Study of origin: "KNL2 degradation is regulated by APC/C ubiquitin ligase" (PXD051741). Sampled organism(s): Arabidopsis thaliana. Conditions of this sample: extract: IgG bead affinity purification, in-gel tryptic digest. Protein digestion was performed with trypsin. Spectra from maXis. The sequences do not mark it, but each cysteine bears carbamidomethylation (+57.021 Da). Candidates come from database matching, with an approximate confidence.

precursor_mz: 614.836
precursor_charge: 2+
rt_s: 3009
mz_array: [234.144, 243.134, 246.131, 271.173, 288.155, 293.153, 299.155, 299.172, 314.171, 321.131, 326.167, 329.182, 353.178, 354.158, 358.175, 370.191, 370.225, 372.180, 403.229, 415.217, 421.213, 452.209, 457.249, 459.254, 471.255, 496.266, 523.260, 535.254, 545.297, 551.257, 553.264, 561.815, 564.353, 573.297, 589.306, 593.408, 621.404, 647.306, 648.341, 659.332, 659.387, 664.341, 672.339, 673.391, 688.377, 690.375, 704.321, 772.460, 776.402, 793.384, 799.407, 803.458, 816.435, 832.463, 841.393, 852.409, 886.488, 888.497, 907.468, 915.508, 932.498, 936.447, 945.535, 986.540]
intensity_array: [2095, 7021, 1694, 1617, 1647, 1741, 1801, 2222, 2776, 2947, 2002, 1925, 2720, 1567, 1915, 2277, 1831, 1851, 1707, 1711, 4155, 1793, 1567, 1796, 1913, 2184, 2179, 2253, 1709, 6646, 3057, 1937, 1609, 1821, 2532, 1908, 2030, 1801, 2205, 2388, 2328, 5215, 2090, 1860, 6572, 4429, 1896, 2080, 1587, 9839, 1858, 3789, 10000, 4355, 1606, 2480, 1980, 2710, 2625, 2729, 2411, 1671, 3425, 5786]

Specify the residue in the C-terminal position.
Residue: arginine (R).

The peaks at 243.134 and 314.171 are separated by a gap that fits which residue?
Difference 71.037, in line with alanine (A) (residue mass 71.037).

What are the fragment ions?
{"y3 +LDR": 403.229, "y4 +W": 589.306, "y5 +V": 688.377, "y6 +Q": 816.435, "y7 +V": 915.508, "y8 +A": 986.540, "b2 +LE": 243.134, "b3 +A": 314.171, "y6-NH3": 799.407, "internal-AVQ": 299.172}

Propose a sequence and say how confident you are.
LEAVQVWLDR (99%)

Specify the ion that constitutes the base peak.
The peak at m/z 816.435 is y6: the last 6 residues (QVWLDR), charge 1+.

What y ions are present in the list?
y3, y4, y5, y6, y7 and y8.

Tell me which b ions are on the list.
b2 and b3.